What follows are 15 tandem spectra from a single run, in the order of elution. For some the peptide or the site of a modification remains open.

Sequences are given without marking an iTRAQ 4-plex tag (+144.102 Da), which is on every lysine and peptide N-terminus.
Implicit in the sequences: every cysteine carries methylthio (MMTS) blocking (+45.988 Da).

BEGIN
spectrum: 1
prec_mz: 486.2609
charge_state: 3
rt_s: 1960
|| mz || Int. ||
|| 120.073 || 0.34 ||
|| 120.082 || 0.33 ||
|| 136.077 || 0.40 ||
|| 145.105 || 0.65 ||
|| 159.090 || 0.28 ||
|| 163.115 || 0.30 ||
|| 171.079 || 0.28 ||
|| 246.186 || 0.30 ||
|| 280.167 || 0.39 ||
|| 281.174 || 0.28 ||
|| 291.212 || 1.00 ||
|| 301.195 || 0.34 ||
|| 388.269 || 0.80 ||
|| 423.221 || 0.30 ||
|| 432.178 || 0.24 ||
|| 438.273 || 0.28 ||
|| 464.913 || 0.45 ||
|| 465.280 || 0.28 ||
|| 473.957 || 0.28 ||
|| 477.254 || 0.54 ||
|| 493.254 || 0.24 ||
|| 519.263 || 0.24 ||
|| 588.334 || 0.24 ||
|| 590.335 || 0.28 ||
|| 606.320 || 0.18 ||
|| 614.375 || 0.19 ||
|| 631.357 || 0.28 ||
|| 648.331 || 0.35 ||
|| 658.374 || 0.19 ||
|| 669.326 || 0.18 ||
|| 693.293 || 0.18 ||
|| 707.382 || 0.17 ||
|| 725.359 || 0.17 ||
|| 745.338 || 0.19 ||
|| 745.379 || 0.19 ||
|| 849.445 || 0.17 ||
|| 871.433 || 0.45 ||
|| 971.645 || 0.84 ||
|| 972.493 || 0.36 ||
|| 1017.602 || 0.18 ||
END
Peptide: no peptide assigned
Measured neutral mass: 1455.761 Da

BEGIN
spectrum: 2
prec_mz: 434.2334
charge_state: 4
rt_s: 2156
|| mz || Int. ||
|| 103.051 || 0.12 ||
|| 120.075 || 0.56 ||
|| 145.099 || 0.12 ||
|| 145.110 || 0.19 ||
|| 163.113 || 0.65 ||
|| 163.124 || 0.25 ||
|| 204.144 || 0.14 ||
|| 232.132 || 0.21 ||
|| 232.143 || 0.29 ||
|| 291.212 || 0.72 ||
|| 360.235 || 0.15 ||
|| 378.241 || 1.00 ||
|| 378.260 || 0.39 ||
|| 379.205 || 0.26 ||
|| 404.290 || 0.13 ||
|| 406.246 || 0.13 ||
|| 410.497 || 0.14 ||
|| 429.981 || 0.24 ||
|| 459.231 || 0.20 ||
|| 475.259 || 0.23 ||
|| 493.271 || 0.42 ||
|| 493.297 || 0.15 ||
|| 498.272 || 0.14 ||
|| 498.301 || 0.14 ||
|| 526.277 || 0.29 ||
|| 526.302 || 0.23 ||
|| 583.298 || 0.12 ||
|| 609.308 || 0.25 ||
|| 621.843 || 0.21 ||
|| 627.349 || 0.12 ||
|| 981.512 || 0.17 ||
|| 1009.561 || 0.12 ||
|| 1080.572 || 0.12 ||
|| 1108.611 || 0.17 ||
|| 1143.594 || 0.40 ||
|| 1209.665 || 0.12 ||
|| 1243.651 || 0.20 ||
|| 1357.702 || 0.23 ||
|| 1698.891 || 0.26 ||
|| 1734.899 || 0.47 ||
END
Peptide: none found
Measured neutral mass: 1732.904 Da

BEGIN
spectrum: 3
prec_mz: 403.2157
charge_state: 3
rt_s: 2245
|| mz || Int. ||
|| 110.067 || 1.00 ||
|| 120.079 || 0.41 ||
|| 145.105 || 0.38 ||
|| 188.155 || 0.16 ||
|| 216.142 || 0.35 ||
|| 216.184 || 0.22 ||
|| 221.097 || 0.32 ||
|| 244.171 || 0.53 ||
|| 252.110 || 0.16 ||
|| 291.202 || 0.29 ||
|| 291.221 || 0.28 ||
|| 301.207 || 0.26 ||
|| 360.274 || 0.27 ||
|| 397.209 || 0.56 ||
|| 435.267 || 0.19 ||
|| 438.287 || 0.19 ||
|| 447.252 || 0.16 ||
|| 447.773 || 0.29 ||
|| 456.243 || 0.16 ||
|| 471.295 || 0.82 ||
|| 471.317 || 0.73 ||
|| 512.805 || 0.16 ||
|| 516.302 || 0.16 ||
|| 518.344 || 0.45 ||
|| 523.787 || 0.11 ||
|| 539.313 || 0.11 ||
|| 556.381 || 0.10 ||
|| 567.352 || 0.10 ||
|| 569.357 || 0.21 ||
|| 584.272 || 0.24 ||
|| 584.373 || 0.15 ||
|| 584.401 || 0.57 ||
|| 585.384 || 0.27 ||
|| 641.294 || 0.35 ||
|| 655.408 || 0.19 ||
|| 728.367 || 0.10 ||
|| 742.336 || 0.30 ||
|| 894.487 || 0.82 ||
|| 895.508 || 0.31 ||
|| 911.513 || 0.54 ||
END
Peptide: ALHTGCFLR (60%)
Measured neutral mass: 1206.625 Da
Peak annotations: [(120.079, "Imm-F"), (188.155, "a1"), (216.142, "b1"), (397.209, "parent-18^3"), (435.267, "y3"), (438.287, "a3"), (584.272, "y4"), (641.294, "y5"), (742.336, "y6")]

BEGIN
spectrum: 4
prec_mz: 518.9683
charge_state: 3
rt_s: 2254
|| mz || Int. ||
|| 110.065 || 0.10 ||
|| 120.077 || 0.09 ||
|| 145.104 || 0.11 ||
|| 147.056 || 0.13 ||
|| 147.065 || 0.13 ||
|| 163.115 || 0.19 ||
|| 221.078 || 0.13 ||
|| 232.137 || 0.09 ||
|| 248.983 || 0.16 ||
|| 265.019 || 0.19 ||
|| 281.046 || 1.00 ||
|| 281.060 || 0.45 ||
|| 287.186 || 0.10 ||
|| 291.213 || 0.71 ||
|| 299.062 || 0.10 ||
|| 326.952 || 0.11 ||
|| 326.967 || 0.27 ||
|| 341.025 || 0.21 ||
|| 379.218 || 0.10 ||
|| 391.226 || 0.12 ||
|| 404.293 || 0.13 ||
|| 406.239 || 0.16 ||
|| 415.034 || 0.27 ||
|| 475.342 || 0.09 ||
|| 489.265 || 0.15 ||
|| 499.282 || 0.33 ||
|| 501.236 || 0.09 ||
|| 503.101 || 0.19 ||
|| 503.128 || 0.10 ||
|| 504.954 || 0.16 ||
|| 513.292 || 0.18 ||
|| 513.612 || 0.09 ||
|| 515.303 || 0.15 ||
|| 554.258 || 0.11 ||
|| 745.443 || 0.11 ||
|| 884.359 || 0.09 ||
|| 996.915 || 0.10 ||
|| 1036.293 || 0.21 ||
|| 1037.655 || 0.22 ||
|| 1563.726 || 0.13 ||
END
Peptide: WARAQGYLSSK (25%) or SRLTCLAGSALK as its M+1 isotope (5%)
Measured neutral mass: 1553.883 Da
Peak annotations (top candidate): [(291.213, "y1"), (379.218, "b5^2"), (489.265, "b7^2"), (499.282, "y8^2"), (513.292, "parent-17^3")]

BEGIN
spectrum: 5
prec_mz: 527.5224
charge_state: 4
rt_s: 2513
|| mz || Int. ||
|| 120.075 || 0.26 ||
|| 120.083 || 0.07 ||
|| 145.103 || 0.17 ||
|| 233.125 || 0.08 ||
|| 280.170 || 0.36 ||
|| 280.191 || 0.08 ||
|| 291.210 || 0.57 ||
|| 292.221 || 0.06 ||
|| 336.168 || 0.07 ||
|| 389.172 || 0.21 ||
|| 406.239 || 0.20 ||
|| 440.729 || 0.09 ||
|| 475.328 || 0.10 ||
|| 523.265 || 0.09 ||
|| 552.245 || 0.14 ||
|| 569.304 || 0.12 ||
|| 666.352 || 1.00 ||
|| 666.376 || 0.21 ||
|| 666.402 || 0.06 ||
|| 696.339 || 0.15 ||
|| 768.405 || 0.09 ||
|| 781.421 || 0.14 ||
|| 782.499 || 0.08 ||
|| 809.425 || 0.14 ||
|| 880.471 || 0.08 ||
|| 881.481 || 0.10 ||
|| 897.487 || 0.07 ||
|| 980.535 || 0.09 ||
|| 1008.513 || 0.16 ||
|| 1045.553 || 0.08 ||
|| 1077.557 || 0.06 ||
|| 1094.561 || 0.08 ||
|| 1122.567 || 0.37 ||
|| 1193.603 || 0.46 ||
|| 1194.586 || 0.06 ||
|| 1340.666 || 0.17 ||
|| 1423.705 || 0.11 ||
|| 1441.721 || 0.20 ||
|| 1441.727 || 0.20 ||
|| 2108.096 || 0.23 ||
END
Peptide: GNAYFSRRDEFDVDK (40%) or HGVGEADTQLITGDYDK (15%)
Measured neutral mass: 2106.060 Da
Peak annotations (top candidate): [(120.083, "Imm-F"), (291.210, "y1"), (406.239, "y2"), (523.265, "parent-17^4"), (1193.603, "b9-18"), (1194.586, "b9-17"), (1340.666, "b10")]

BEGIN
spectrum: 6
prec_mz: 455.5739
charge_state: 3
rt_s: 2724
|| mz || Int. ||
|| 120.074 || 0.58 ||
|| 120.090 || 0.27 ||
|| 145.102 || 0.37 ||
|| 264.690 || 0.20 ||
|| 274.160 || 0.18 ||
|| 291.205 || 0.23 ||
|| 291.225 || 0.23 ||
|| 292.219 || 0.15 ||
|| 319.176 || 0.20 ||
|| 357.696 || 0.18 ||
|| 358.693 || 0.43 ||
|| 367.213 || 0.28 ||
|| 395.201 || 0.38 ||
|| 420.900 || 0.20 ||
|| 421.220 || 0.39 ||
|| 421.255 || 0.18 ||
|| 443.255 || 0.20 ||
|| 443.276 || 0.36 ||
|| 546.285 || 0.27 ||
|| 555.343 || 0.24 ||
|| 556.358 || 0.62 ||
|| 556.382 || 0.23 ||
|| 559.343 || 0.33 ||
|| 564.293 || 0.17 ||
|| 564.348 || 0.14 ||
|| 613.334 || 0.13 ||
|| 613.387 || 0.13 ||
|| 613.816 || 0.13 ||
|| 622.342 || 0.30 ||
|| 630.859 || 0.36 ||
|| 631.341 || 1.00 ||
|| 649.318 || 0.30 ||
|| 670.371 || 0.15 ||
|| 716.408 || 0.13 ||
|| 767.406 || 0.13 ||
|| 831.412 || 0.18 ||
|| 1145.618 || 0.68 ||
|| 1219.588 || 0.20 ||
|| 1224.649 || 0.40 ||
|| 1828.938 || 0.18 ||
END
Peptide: EFLDFYDK (25%)
Measured neutral mass: 1363.700 Da
Peak annotations: [(358.693, "y4^2"), (421.220, "b2"), (546.285, "y7^2"), (649.318, "b4"), (831.412, "y5")]

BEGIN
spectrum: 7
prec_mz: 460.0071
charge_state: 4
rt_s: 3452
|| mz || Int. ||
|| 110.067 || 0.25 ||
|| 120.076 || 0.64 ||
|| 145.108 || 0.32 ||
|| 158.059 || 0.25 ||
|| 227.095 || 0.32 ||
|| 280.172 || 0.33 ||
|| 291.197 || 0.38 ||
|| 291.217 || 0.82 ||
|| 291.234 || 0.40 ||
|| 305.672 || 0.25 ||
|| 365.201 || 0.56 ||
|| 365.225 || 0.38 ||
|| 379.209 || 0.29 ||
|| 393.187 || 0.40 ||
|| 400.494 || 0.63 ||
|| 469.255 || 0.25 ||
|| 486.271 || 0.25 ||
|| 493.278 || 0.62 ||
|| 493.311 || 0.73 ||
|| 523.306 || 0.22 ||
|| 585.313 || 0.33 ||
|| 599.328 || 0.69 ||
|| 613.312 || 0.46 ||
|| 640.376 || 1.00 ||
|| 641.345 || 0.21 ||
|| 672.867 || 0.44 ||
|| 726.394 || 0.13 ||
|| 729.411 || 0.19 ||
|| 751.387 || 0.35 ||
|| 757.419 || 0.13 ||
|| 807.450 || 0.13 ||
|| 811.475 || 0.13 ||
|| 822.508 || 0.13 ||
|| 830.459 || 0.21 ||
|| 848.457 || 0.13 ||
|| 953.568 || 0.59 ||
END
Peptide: unassigned
Measured neutral mass: 1835.999 Da

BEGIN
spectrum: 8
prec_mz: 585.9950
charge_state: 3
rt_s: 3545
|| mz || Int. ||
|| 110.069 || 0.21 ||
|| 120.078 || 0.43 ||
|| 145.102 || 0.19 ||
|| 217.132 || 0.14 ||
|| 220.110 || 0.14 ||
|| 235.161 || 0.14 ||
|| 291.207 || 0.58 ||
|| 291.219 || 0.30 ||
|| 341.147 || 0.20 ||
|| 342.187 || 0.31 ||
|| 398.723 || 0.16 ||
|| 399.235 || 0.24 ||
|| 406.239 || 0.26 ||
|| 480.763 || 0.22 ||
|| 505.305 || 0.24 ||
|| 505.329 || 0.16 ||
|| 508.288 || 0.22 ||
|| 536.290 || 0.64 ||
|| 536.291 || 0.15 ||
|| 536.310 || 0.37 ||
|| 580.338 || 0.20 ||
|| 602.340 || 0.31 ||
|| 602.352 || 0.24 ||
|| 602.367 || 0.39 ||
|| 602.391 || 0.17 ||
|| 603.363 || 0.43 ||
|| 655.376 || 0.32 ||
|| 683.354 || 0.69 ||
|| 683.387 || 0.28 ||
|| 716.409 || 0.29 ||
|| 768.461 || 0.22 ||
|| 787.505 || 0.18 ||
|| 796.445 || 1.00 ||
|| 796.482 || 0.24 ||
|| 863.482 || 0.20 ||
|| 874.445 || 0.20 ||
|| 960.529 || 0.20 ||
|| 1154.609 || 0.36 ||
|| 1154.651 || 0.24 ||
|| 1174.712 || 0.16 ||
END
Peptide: unidentified
Measured neutral mass: 1754.963 Da

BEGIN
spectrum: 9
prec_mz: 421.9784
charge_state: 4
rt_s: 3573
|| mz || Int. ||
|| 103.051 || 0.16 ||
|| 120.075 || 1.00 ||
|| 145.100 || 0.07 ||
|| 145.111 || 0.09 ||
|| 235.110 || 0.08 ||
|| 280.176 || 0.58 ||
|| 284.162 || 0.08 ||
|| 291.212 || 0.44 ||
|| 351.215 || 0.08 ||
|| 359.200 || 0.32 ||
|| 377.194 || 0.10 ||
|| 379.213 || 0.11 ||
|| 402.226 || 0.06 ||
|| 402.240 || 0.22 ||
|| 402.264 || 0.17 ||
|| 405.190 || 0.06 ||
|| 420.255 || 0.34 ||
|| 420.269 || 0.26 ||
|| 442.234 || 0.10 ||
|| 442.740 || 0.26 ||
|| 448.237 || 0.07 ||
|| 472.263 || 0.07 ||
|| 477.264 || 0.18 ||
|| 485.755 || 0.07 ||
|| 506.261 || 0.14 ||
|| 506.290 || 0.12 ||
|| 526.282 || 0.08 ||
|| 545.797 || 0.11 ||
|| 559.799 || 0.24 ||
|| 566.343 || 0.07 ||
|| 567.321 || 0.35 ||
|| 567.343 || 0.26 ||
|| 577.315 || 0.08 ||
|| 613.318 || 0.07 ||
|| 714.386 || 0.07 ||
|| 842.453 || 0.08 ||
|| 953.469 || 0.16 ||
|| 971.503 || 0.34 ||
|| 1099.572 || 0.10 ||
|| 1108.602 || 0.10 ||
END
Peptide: DYFKEFFEK (85%)
Precursor mass error: -1.7 ppm
From protein: GA20ox1 (GA20ox1, U3N6E7)
Residues: 214-222
Measured neutral mass: 1683.884 Da
Peak annotations: [(284.162, "y3^2"), (291.212, "y1"), (402.240, "y2-18"), (405.190, "b2-18"), (420.255, "y2"), (559.799, "b6^2"), (567.321, "y3"), (714.386, "y4"), (842.453, "b4"), (971.503, "b5")]

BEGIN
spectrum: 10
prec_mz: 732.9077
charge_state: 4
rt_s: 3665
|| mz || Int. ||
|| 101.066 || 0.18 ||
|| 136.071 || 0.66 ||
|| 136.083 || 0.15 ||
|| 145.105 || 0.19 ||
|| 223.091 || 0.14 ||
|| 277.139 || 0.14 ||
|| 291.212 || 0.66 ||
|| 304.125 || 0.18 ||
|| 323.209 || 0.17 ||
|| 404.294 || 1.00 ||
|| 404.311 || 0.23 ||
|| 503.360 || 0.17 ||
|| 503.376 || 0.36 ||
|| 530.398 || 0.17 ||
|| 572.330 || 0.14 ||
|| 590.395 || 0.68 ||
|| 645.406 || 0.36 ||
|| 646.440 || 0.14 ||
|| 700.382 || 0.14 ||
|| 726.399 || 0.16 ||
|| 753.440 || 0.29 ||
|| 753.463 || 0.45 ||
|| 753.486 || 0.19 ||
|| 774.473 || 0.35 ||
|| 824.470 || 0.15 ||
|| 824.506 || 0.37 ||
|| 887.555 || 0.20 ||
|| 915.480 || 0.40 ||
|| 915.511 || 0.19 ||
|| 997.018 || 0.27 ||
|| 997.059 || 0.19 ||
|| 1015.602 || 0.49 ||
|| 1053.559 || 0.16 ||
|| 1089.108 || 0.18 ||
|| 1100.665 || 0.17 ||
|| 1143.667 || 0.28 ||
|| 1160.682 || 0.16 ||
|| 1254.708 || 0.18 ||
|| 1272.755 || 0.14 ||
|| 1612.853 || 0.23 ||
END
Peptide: not identified
Measured neutral mass: 2927.602 Da

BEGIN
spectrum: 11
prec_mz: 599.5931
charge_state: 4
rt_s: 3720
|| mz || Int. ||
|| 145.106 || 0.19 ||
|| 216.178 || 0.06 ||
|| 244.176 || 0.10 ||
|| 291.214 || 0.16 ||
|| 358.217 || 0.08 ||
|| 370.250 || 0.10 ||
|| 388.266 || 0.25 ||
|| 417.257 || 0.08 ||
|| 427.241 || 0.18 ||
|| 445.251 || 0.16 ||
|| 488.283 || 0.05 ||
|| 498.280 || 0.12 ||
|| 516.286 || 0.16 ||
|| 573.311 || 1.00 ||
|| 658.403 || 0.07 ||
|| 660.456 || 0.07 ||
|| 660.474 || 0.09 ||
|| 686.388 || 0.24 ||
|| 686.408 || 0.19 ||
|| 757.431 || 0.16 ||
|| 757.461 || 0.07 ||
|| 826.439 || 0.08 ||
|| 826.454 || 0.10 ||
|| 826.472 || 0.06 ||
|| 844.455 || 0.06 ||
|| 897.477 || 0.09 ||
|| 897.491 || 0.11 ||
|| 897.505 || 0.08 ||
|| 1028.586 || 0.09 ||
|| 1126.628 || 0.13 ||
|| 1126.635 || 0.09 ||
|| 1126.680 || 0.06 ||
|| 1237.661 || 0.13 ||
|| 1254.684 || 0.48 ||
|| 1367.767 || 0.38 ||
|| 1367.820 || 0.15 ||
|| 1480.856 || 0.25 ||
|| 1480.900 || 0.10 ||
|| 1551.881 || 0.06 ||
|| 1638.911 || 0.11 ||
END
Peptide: no reliable match
Measured neutral mass: 2394.343 Da

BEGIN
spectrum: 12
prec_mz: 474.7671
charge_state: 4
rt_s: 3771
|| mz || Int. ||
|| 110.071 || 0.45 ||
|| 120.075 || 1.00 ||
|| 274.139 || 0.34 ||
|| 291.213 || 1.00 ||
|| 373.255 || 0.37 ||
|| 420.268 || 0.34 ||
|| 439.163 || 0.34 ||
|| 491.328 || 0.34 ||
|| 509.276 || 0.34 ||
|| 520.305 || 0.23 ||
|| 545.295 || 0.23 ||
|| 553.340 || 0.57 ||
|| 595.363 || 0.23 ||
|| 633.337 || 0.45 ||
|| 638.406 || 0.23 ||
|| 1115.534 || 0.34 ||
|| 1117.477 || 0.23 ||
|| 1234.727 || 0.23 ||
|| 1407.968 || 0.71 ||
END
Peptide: no peptide assigned
Measured neutral mass: 1895.039 Da

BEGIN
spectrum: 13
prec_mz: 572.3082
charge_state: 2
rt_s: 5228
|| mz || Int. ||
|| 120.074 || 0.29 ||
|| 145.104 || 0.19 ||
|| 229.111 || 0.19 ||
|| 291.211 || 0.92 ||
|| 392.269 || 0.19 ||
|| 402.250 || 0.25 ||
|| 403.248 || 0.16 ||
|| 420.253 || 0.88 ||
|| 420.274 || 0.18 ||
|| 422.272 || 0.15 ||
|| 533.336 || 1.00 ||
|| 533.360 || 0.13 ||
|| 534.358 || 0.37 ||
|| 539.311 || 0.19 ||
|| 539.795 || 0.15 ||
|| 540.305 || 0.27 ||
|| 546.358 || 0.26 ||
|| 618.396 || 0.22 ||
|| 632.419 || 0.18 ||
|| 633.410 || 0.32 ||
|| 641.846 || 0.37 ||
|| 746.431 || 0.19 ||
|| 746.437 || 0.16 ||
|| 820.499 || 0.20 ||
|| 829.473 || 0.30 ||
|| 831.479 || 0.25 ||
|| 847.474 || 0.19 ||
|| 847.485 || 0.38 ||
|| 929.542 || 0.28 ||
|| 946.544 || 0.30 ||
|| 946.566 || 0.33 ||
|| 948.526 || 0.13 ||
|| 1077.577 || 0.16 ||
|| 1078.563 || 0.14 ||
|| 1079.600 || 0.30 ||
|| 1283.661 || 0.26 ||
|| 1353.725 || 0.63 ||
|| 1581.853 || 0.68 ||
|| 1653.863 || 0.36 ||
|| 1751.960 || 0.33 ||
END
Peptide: unidentified
Measured neutral mass: 1142.602 Da

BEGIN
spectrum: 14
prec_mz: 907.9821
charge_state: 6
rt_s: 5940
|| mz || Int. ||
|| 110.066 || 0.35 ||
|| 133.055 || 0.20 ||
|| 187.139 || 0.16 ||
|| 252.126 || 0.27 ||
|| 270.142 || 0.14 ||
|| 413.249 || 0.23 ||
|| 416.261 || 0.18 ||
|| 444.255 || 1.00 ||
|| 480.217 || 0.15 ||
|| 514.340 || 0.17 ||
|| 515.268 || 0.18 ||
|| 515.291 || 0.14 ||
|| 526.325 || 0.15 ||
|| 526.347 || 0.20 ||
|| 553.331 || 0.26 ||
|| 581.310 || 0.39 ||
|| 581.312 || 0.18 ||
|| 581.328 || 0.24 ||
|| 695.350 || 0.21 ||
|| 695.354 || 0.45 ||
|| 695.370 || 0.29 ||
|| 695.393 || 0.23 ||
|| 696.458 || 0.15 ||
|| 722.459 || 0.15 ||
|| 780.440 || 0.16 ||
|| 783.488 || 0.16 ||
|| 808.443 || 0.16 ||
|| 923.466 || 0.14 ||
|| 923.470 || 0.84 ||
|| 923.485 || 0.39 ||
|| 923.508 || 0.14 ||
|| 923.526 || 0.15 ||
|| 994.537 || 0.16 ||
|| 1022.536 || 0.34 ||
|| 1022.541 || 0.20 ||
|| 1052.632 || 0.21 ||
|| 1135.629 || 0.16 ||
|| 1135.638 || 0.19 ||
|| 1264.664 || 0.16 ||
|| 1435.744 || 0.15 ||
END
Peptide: unknown
Measured neutral mass: 5441.849 Da

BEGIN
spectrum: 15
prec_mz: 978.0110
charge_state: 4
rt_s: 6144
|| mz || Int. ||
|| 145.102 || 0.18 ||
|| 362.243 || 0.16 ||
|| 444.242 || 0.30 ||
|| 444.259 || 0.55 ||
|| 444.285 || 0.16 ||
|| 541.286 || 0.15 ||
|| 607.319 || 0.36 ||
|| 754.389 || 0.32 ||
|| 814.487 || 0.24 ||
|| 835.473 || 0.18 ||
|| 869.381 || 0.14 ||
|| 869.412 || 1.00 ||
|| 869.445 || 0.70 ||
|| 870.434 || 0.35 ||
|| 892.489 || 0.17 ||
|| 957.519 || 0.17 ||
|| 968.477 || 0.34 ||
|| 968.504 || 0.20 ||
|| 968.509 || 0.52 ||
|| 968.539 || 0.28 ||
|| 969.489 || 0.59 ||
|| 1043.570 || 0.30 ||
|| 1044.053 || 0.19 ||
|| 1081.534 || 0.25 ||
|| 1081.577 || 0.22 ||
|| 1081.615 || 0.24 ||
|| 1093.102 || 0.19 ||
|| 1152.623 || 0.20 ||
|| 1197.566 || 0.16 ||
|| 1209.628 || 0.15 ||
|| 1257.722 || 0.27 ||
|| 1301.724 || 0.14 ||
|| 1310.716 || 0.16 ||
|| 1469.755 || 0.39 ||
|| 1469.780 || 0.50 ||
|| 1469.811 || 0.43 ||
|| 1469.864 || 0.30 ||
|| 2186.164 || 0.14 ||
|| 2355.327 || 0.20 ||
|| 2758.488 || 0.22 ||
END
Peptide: LADYFDVIAGTSTGGLM(ox)TAM(ox)LTAPNDSGRPLYAAK (90%)
Precursor mass error: +14.6 ppm
Measured neutral mass: 3908.015 Da
Peak annotations: [(444.259, "b3"), (607.319, "b4"), (754.389, "b5"), (869.412, "b6"), (968.477, "b7"), (968.509, "y17^2"), (1081.577, "b8"), (1152.623, "b9"), (1209.628, "b10")]

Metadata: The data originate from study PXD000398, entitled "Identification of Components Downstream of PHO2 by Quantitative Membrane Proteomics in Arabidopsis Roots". The sample analysed here came from Arabidopsis thaliana. Root membrane proteins were digested with trypsin, labelled with iTRAQ 4-plex and fractionated by SCX. LC-MS/MS ran on a Waters Q-TOF Premier (replicate 1) or an AB SCIEX TripleTOF 5600 (replicates 2 and 3). The sample: material: root; fraction: SCX fraction 48. Digested with trypsin. Instrument of acquisition: TripleTOF 5600.